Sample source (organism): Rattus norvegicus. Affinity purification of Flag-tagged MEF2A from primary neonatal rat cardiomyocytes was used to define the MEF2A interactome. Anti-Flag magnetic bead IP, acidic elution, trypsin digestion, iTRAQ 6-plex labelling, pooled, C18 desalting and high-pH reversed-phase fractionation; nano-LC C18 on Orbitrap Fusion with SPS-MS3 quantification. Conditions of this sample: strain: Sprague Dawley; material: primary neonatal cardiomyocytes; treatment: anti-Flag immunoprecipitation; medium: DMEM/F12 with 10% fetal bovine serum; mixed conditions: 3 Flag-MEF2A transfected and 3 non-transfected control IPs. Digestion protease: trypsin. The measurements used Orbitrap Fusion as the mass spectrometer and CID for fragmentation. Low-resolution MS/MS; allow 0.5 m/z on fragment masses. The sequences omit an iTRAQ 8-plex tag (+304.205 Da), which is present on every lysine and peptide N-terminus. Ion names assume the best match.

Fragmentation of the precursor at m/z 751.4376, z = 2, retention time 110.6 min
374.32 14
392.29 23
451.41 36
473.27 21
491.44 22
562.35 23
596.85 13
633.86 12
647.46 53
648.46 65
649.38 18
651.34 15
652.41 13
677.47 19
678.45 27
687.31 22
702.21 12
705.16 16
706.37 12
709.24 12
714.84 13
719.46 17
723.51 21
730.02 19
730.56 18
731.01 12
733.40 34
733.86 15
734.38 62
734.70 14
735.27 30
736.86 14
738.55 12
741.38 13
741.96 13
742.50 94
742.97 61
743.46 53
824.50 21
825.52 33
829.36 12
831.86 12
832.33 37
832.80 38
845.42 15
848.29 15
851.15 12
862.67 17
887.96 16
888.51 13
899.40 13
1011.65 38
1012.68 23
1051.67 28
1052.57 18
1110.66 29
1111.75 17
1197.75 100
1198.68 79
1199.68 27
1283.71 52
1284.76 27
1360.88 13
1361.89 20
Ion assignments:
mz,ion
451.41,y1+ +K
678.45,y3+ +NL
825.52,y4+ +F
1011.65,y5+ +W
1110.66,y6+ +V
392.29,b1+ +S
491.44,b2+ +V
677.47,b3+ +W
824.50,b4+ +F
1051.67,b6+ +NL
473.27,b2-H2O+
742.50,prec-H2O++
1012.68,y5+ 13C
1052.57,b6+ 13C
1111.75,y6+ 13C
Match: SVWFNLK
Match probability: 0.95
Molecular formula: C58[13C]14H112N16[15N]2O16; Explained intensity: 27%; From protein: Small ribosomal subunit protein uS5m (Mrps5, D3ZYT2); Residues: 422-428; Taxon: Rattus norvegicus; Neutral mass: 1500.861 Da; Order taken from the database: N5-L6